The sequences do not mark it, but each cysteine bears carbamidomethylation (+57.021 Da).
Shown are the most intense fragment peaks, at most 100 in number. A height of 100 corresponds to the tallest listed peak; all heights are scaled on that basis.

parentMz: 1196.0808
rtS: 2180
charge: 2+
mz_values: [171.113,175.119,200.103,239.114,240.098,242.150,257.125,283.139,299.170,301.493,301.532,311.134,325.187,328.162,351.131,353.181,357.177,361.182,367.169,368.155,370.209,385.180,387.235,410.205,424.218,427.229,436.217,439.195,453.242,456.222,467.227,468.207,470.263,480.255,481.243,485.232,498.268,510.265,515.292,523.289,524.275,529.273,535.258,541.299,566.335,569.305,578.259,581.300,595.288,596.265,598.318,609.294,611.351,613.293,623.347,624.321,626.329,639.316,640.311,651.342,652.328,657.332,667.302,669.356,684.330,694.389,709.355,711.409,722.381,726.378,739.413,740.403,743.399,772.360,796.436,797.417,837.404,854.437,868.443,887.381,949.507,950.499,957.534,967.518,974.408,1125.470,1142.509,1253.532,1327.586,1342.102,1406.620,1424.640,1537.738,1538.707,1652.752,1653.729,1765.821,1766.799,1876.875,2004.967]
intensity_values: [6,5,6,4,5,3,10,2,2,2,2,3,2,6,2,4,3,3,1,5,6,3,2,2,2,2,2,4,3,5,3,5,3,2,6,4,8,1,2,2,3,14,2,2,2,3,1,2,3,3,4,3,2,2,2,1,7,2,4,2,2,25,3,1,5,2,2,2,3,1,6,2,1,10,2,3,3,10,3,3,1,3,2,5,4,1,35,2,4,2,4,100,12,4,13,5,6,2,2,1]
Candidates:
1. AVAQQQIDIPGQPASDDQPAGER 99%
Mods: none; Molecular formula: C99H159N31O38; Calculated monoisotopic mass: 2390.1462 Da; Precursor error: +0.3 ppm; Order taken from the database: A1-V2, G11-Q12, P13-A14, P19-A20, G21-E22
Peak labels:
* 1424.640 = y14
* 1142.509 = y11
* 657.332 = y6
* 529.273 = y5
* 1652.752 = y16
* 1537.738 = y15
* 854.437 = b8
* 257.125 = int. QQ
* 772.360 = y7
* 498.268 = b5
* 626.329 = b6
* 200.103 = int. AQ
* 328.162 = int. AQQ
* 370.209 = b4
* 739.413 = b7
* 481.243 = b5-NH3
* 171.113 = b2
* 1765.821 = y17
* 967.518 = b9
* 456.222 = int. AQQQ
* 175.119 = y1
* 1327.586 = y13
* 974.408 = y9
* 485.232 = int. QQID
* 1406.620 = y14-H2O
* 353.181 = b4-NH3
* 640.311 = y6-NH3
* 357.177 = int. QID
* 609.294 = b6-NH3
* 385.180 = int. QQQ
* 837.404 = b8-NH3
* 470.263 = int. QIDI
* 242.150 = b3
* 361.182 = y3
* 722.381 = b7-NH3
* 950.499 = b9-NH3
* 887.381 = y8
* 299.170 = int. VAQ
* 639.316 = y6-H2O
* 1253.532 = y12-NH3
* 480.255 = b5-H2O
* 283.139 = int. PGQ
* 1876.875 = y18-NH3
* 427.229 = int. VAQQ
* 949.507 = b9-H2O
* 1125.470 = y11-NH3

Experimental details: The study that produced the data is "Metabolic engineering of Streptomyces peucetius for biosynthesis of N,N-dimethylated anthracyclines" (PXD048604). Species of origin: Streptomyces peucetius subsp. caesius. Digestion protease: trypsin. Recorded with HCD fragmentation (instrument: Q Exactive HF).